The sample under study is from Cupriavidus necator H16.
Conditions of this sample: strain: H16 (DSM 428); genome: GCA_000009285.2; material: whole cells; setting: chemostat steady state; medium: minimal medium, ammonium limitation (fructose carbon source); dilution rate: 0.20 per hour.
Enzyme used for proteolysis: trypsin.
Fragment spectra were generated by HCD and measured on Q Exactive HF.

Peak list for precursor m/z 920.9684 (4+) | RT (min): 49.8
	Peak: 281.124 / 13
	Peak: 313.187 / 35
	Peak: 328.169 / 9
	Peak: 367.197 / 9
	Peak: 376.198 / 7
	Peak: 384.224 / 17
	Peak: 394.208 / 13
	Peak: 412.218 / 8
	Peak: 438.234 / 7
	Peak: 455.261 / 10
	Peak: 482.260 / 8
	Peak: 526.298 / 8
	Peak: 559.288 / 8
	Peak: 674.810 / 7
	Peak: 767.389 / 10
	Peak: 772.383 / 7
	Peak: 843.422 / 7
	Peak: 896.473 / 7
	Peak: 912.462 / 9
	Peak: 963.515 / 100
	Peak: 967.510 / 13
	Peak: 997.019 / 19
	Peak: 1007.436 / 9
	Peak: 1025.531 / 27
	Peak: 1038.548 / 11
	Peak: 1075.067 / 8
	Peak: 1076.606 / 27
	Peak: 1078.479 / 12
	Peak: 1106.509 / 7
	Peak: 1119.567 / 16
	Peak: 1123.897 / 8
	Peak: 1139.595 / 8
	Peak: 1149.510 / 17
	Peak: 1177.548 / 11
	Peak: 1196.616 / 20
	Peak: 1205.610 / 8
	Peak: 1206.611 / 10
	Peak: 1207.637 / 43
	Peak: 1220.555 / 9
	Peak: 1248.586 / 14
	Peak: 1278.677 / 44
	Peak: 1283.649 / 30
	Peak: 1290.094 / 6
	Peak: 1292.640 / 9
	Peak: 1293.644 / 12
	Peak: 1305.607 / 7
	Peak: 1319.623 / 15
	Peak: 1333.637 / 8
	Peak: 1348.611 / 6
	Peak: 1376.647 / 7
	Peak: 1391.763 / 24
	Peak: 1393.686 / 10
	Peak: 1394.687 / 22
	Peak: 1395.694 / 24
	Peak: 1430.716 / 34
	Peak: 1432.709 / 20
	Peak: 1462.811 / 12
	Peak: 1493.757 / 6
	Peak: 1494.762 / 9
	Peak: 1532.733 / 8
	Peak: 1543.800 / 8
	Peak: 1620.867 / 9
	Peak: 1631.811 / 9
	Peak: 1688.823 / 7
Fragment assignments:
| m/z | ion |
|---|---|
| 767.389 | y6 |
| 963.515 | y8 |
| 482.260 | y8++ |
| 1076.606 | y9 |
| 1207.637 | y10 |
| 1278.677 | y11 |
| 1391.763 | y12 |
| 1620.867 | y15 |
| 997.019 | y19++ |
| 1025.531 | y20++ |
| 1075.067 | y21++ |
| 313.187 | b3 |
| 384.224 | b4 |
| 455.261 | b5 |
| 526.298 | b6 |
| 1348.611 | b13 |
| 674.810 | b13++ |
| 1532.733 | b15 |
| 1631.811 | b16 |
| 1688.823 | b17 |
| 367.197 | b4-NH3 |
| 438.234 | b5-NH3 |
Candidate sequences:
  AQLAAAYSDDRADIAVGPTSSGTALAMLPVAEEYKK, probability 90%
Modified residues: none
Elemental formula: C160H258N42O55S
Calculated monoisotopic mass: 3679.8403 Da
Precursor error: +1.1 ppm
Backbone bonds with an ion: 15 of 35
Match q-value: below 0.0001
Protein match: ABC transporter permease (H16_A2257, Q0K9G7)
Protein positions: 86-121
Protein's organism: Cupriavidus necator
Observed mass: 3679.844 Da